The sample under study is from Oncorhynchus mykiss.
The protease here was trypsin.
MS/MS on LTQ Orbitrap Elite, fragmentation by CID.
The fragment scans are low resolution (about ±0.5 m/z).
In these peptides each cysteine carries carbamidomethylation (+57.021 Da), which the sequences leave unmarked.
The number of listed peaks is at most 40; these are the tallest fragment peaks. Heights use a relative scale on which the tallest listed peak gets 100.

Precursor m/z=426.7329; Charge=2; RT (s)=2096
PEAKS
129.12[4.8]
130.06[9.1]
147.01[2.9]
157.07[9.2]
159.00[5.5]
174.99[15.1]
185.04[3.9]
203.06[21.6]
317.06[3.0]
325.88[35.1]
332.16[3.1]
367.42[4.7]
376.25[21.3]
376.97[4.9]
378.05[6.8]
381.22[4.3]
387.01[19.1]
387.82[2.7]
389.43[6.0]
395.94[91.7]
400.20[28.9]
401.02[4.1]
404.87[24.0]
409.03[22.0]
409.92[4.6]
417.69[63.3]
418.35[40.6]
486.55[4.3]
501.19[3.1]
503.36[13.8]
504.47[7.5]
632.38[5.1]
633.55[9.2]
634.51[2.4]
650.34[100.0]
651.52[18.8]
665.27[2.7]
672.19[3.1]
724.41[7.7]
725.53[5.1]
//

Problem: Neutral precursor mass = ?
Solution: The value is 851.451 Da, the product of (m/z − 1.00728) and 2.

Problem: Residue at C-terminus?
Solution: K, lysine.

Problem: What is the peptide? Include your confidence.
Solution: TTFNNKK, near certain, 99%

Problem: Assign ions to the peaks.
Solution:
| m/z | ion |
|---|---|
| 147.01 | y1 |
| 389.43 | y3 |
| 503.36 | y4 |
| 650.34 | y5 |
| 325.88 | y5++ |
| 376.25 | y6++ |
| 203.06 | b2 |
| 129.12 | y1-H2O |
| 130.06 | y1-NH3 |
| 632.38 | y5-H2O |
| 185.04 | b2-H2O |
| 332.16 | b3-H2O |
| 174.99 | a2 |
| 417.69 | p-H2O++ |
| 651.52 | y5 13C |

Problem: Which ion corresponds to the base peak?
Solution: At m/z 650.34 the ion is y5, which denotes the last 5 residues (FNNKK), charge 1+.

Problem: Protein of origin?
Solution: Vitellogenin (vtg1, Q92093), residues 1399 to 1405; number of other genes with the same peptide: 24.

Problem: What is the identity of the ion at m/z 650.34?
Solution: The signal at m/z 650.34 corresponds to y5, namely the last 5 residues (FNNKK), charge 1+.